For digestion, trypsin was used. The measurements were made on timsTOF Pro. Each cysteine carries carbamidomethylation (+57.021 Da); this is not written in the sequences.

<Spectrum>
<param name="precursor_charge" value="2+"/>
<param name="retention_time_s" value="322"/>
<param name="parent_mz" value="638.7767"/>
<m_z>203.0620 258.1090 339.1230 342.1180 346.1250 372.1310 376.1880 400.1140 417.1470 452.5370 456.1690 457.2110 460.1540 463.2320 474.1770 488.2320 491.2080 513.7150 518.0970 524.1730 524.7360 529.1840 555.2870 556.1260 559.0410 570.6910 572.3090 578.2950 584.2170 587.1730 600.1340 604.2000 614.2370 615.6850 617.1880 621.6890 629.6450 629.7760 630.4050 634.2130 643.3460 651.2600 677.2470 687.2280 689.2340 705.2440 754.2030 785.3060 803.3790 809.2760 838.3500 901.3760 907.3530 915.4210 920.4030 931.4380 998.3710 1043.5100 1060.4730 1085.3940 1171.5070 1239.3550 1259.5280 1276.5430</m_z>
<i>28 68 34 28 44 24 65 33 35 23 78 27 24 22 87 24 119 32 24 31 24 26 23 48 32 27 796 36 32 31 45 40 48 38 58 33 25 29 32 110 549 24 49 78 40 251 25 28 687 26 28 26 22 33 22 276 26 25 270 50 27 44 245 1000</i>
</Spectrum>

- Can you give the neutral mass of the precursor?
  Multiplying (m/z − 1.00728) by 2 gives a neutral mass of 1275.539 Da.

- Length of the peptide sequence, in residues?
  A total of 11 residues.

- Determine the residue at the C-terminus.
  Arginine, R.

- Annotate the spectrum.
  376.1880: y3; 572.3090: y5; 643.3460: y6; 803.3790: y7; 931.4380: y8; 1060.4730: y9; 346.1250: b3; 474.1770: b4; 634.2130: b5; 705.2440: b6; 901.3760: b8; 555.2870: y5-NH3; 457.2110: y8-H2O++; 1171.5070: y10-H2O; 456.1690: b4-H2O; 617.1880: b5-NH3; 687.2280: b6-H2O; 998.3710: b9-NH3; 1085.3940: b10-NH3; 677.2470: a6; 629.7760: precursor-H2O++; 1276.5430: precursor

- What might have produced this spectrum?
  SEEQCAPVNSR
Conf.: very strong

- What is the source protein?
  Ubiquitin-activating enzyme E1 1 (PDIGIT_LOCUS1867, A0A9W4U4U1), residues 414 to 424.

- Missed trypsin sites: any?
  It has none.

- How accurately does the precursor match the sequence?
  The error is -9.8 ppm, given a calculated m/z of 638.7830.